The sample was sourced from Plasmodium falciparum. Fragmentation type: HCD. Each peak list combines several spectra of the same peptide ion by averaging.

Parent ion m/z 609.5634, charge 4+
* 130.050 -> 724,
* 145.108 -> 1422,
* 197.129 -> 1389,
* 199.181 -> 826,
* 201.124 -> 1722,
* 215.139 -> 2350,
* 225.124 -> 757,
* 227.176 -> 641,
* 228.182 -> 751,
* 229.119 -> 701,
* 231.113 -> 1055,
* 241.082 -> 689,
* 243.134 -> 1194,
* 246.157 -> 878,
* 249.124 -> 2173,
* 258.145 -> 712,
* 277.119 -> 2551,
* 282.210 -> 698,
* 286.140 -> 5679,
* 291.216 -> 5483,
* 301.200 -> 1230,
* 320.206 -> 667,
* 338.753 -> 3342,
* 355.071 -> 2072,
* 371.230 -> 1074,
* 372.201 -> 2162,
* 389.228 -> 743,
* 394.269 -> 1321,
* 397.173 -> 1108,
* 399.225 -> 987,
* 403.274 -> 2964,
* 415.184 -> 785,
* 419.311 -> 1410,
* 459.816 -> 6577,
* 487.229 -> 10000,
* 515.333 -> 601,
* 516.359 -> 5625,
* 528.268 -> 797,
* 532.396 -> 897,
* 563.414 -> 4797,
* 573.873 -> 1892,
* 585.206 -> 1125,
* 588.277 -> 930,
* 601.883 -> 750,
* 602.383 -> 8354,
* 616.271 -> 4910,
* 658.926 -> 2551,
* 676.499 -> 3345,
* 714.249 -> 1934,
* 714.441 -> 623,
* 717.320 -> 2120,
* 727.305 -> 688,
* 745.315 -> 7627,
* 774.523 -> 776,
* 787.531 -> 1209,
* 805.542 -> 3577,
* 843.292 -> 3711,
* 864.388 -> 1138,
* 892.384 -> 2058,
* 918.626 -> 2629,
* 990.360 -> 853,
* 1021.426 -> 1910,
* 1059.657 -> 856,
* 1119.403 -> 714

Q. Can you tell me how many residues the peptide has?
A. The peptide has 17 residues.

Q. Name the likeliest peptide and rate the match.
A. [iTRAQ4plex]-TGS[Phospho]DEEFEIGDILEIK[iTRAQ4plex]K[iTRAQ4plex]
Estimated confidence: 95%

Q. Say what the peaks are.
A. 291.216 -> y1; 563.414 -> y2; 282.210 -> y2++; 676.499 -> y3; 338.753 -> y3++; 805.542 -> y4; 403.274 -> y4++; 918.626 -> y5; 459.816 -> y5++; 516.359 -> y6++; 573.873 -> y7++; 602.383 -> y8++; 658.926 -> y9++; 246.157 -> b1; 585.206 -> b4; 714.249 -> b5; 843.292 -> b6; 990.360 -> b7; 1119.403 -> b8; 787.531 -> y4-H2O; 394.269 -> y4-H2O++; 714.441 -> y10-H2O++; 372.201 -> b3-H3PO4; 487.229 -> b4-H3PO4; 616.271 -> b5-H3PO4; 745.315 -> b6-H3PO4; 892.384 -> b7-H3PO4; 1021.426 -> b8-H3PO4; 199.181 -> int IL-CO; 201.124 -> int DI-CO; 215.139 -> int EI-CO; 225.124 -> int EI-H2O; 227.176 -> int IL; 229.119 -> int DI; 243.134 -> int EI; 249.124 -> int EF-CO; 277.119 -> int EF; 286.140 -> int IGD; 399.225 -> int IGDI; 415.184 -> int EIGD; 515.333 -> int EIK[iTRAQ4plex]; 145.108 -> whole tag

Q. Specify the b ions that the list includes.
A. b1, b4, b5, b6, b7 and b8.